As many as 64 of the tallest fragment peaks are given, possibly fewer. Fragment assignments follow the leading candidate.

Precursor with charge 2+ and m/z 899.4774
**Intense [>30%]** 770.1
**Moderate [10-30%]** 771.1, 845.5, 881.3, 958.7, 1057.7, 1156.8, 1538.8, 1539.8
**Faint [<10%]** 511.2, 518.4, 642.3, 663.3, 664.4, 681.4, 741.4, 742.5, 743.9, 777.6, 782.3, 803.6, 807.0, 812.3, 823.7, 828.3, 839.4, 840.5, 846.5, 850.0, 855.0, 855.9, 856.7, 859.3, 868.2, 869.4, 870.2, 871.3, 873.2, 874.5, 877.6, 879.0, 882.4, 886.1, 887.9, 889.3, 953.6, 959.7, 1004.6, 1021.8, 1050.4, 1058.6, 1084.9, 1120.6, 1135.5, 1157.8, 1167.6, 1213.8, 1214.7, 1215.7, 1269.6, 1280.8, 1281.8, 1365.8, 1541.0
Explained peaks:
- y4, 518.4
- y7 +DVL, 845.5
- y8 +L, 958.7
- y9 +V, 1057.7
- y10 +V, 1156.8
- y14, 1538.8
- y14²⁺, 770.1
- y15²⁺ +C[+57.0215], 850.0
- b6, 642.3
- b7 +V, 741.4
- b8 +V, 840.5
- b9 +L, 953.6
- b11 +DV, 1167.6
- b12 +L, 1280.8
- b5-H2O, 511.2
- b7 M+1, 742.5
- y7 M+1, 846.5
- y8 M+1, 959.7
- y9 M+1, 1058.6
- y10 M+1, 1157.8
- y14 M+1, 1539.8
Best match: VC[+57.0215]PGDIVVLDVLDLDR, probability 0.99
Monoisotopic mass: 1796.9342 Da
Backbone bonds with an ion: 8 of 15
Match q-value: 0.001
Precursor neutral mass: 1796.940 Da
Residues the ladder does not order: P3-I6, D10-V11, D13-R16

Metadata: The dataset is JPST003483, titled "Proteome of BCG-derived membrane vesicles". The sample was prepared from Mycobacterium tuberculosis variant bovis BCG. Recorded for this sample: strain: BCG; material: membrane vesicles; extract: SDS-PAGE in-gel tryptic digest. The digesting enzyme was trypsin. Run on LTQ Orbitrap Velos Pro. MS2 resolution: low (0.5 m/z tolerance).